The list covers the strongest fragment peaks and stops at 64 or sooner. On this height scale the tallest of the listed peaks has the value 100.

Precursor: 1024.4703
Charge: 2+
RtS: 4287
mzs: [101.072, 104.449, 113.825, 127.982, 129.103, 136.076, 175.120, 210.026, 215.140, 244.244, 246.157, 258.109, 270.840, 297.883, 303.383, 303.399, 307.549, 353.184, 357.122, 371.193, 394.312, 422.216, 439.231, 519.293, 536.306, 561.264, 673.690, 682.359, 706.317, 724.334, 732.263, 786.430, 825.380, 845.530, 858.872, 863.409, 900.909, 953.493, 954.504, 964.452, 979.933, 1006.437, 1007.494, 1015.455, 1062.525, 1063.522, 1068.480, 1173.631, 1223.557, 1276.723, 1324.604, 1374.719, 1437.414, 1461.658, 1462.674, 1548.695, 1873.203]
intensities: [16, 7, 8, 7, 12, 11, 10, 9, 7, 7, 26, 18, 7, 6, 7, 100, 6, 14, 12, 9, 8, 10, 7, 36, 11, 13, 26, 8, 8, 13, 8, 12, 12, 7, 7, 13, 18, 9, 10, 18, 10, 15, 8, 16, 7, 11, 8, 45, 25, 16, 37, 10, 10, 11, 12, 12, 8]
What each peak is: 863.409 (y8+) | 964.452 (y9+ +T) | 1063.522 (y10+ +V) | 1223.557 (y11+ +C(cam)) | 1324.604 (y12+ +T) | 1461.658 (y13+ +H) | 1548.695 (y14+ +S) | 371.193 (b3+ +ELQ) | 724.334 (b6+ +ESH) | 825.380 (b7+ +T) | 900.909 (b15++) | 979.933 (b17++ +SA) | 353.184 (b3-H2O+) | 706.317 (b6-H2O+) | 215.140 (a2+) | 1015.455 (parent-H2O++) | 101.072 (imm. Q)
Top candidate: ELQESHTC(cam)VTNRDVMSAA
Posterior probability: 99%
Share of listed intensity explained: 31% | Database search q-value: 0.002 | Specificity: one end was not made by the enzyme | Residues whose order the peaks leave open: E1-Q3, N11-M15, S16-A17

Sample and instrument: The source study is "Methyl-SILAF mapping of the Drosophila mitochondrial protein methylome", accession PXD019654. Species of origin: Drosophila melanogaster. The digest was prepared with trypsin. Frag. method: HCD.